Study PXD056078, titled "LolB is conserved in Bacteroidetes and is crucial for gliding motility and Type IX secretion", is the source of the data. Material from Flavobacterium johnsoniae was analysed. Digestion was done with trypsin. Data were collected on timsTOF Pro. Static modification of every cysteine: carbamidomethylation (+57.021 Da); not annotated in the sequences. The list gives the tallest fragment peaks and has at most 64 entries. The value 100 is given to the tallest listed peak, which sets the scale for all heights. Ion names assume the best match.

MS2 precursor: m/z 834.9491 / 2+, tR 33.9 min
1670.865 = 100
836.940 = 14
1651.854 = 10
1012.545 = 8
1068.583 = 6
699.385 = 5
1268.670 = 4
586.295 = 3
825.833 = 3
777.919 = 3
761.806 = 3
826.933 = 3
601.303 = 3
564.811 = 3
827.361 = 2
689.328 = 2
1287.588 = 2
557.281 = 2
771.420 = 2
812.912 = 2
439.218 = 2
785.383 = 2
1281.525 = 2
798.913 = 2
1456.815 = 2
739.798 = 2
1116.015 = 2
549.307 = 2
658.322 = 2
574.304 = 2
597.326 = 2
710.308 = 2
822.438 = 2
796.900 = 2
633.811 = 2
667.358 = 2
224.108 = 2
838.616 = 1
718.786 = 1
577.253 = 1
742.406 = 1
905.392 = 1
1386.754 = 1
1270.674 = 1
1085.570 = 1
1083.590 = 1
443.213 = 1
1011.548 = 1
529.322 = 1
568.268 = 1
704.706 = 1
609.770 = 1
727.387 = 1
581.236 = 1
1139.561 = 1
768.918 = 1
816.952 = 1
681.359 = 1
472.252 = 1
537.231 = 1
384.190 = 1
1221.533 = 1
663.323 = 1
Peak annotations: 586.295 [y4] | 699.385 [y5 +L] | 1011.548 [y8 +QIA] | 1068.583 [y9 +G] | 1268.670 [y11 +AE] | 727.387 [y13^2 +GK] | 777.919 [y14^2 +T] | 472.252 [b5] | 601.303 [b6 +E] | 658.322 [b7 +G] | 1083.590 [b11] | 681.359 [y5-H2O] | 768.918 [y14-H2O^2] | 384.190 [b4-NH3]
Putative peptide: NTGKAEGQIALFTYR (prob. 0.90)
Chemical formula: C74H117N21O23
Precursor mass error: +12.3 ppm
Share of listed intensity explained: 14%
Bond coverage: 8 of 14
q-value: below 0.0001
Observed mass: 1667.884 Da
Order taken from the database: G3-K4, Q8-A10, F12-R15